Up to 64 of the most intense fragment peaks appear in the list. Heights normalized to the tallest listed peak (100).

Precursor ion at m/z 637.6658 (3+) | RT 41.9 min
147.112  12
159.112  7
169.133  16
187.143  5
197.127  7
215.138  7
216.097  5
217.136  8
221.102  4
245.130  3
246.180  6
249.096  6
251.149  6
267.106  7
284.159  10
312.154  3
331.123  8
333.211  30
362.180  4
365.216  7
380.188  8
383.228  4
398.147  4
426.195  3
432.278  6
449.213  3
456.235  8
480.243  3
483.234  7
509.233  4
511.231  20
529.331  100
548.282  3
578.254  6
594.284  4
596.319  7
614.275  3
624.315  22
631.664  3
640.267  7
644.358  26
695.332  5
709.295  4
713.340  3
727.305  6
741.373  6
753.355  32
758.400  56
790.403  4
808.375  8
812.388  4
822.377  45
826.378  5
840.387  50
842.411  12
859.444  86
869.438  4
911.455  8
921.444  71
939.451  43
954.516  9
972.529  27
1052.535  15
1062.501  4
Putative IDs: {"LMEHLESVLTNDPVSVK": "secure"}
PTMs: none; Molecular formula: C83H139N21O28S; Calculated monoisotopic mass: 1909.9819 Da; Explained intensity: 88%; Backbone bonds with an ion: 14 of 16; Precursor neutral mass: 1909.976 Da; Peptide ends: one end was not made by the enzyme; Order taken from the database: L1-M2, E3-H4
Annotated peaks: 147.11 -> y1, 169.13 -> PV-CO internal, 187.14 -> LT-CO internal, 197.13 -> PV internal, 215.14 -> LT internal, 216.10 -> TN internal, 217.14 -> a2, 245.13 -> b2, 246.18 -> y2, 249.10 -> EH-H2O internal, 251.15 -> HL internal, 267.11 -> EH internal, 284.16 -> PVS internal, 312.15 -> DPV internal, 331.12 -> TND internal, 333.21 -> y3, 362.18 -> EHL-H2O internal, 380.19 -> EHL internal, 383.23 -> PVSV internal, 398.15 -> MEH internal, 426.20 -> NDPV internal, 432.28 -> y4, 483.23 -> a4, 509.23 -> EHLE internal, 511.23 -> b4, 529.33 -> y5, 596.32 -> a5, 624.32 -> b5, 631.66 -> prec-H2O+++, 644.36 -> y6, 741.37 -> y7-NH3, 753.36 -> b6, 758.40 -> y7, 812.39 -> a7, 822.38 -> b7-H2O, 840.39 -> b7, 859.44 -> y8, 911.46 -> a8, 921.44 -> b8-H2O, 939.45 -> b8, 954.52 -> y9-H2O, 972.53 -> y9, 1052.54 -> b9

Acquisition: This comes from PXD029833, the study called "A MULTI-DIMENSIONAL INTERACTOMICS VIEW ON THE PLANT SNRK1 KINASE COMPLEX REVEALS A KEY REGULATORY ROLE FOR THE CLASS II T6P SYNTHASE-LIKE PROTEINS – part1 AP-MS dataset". The biological material was derived from Arabidopsis thaliana. Proteins were cut into peptides with trypsin.